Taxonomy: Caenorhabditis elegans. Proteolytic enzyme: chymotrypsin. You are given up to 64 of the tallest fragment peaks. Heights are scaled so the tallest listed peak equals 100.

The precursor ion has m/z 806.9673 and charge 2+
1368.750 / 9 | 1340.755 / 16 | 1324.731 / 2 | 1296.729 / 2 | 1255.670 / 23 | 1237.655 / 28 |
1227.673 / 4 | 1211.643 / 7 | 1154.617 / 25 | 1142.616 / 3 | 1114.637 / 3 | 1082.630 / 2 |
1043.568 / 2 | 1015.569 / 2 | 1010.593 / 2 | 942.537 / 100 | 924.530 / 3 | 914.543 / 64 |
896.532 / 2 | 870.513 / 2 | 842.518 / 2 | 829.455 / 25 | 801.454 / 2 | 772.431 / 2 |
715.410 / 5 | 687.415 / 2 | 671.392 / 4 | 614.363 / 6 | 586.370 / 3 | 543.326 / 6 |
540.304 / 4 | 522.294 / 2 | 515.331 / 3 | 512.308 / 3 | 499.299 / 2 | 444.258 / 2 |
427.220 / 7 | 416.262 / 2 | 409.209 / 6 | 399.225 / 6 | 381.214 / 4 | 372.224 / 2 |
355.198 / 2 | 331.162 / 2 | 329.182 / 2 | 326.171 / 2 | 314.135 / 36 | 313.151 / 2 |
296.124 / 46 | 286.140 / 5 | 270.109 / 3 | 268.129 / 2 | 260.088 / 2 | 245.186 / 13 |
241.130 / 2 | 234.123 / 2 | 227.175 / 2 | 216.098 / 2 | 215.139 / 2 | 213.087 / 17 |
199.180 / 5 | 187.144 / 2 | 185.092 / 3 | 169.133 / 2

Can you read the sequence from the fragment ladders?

The neutral mass of the precursor (m/z 806.9673, 2+) is 1611.920 Da.

Starting from a proton (1.007), the b series reads from the N-terminus:
b(n) 444.258: +443.251 = an unread stretch
b(n) 543.326: +99.068 = V
b(n) 614.363: +71.037 = A
b(n) 715.410: +101.047 = T
b(n) 772.431: +57.021 = G
b(n) 829.455: +57.024 = G
b(n) 942.537: +113.082 = L/I
b(n) 1154.617: +212.080 = a gap (could be D + P, in either order)
b(n) 1255.670: +101.053 = T
b(n) 1368.750: +113.080 = L/I
Going from the last b ion to the whole peptide (MH+ minus water): 226.17 = perhaps L/I + L/I

From these steps alone: {443.251}VATGGL{212.080}TL{226.17}. Leu and Ile weigh the same, so both are written L.

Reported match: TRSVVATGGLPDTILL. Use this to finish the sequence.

443.251 Da is TRSV, whose residues add up to 443.249.
212.080 Da is PD, whose residues add up to 212.080.
226.17 Da is LL, whose residues add up to 226.168.
Whole peptide: calculated 1611.920 Da, measured 1611.920.

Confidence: 99%
Labelled peaks: 942.537 [b10]; 914.543 [a10]; 296.124 [internal PDT-18]; 314.135 [internal PDT]; 1237.655 [b13-18]; 829.455 [b9]; 1154.617 [b12]; 1255.670 [b13]; 213.087 [internal PD]; 1340.755 [a14]; 245.186 [y2]; 1368.750 [b14]; 427.220 [internal LPDT]; 614.363 [b6]; 543.326 [b5]; 715.410 [b7]; 1227.673 [a13]; 671.392 [y6]; 540.304 [internal PDTIL]; 515.331 [a5]; 586.370 [a6]; 924.530 [b10-18]; 185.092 [internal PD-28]; 772.431 [b8]; 216.098 [internal TGG]; 187.144 [internal TI-28]; 227.175 [y2-18]; 687.415 [a7]; 215.139 [internal TI]; 444.258 [b4]; 241.130 [b2-17]; 801.454 [a9]; 329.182 [internal VATG]; 326.171 [internal LPD]; 416.262 [a4]